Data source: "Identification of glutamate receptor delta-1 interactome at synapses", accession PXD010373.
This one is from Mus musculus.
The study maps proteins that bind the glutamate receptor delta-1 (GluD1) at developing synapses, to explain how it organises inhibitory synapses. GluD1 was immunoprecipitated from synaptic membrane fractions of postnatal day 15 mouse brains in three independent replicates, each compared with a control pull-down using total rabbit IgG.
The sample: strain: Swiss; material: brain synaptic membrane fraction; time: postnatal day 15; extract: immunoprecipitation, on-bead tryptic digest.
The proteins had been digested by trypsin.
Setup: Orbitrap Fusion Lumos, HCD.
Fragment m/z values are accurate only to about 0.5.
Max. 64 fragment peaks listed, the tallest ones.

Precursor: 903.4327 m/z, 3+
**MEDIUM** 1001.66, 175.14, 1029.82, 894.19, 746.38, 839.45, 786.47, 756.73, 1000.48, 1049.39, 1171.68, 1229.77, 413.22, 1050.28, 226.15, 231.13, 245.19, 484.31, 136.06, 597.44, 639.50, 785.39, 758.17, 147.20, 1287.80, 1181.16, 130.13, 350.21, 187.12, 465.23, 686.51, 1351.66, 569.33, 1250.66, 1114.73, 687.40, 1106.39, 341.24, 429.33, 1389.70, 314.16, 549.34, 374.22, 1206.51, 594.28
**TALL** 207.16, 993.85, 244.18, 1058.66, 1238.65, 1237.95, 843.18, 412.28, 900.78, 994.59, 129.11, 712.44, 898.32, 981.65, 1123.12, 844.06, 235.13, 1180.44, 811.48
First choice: SFDDEESVDGNRPSSAASAFKVPAPK (prob. 0.99)
Molecular formula: C116H178N32O43 | Calculated monoisotopic mass: 2707.2726 Da | Share of listed intensity explained: 42% | Stretches of unproven order: S1-F2, S7-V8, G10-R12, P13-S18, K21-V22, P23-A24
Ion assignments:
y1 +K	147.20
y2 +P	244.18
y4 +PA	412.28
y6 +KV	639.50
y7 +F	786.47
y8^2+ +A	429.33
y17^2+	843.18
y18^2+ +D	900.78
y20^2+ +SV	993.85
y23^2+ +DEE	1180.44
y24^2+ +D	1237.95
b2 +SF	235.13
b3 +D	350.21
b4 +D	465.23
b5 +E	594.28
b12	1351.66
y1-18	129.11
y2-18	226.15
a2	207.16
y4 13C	413.22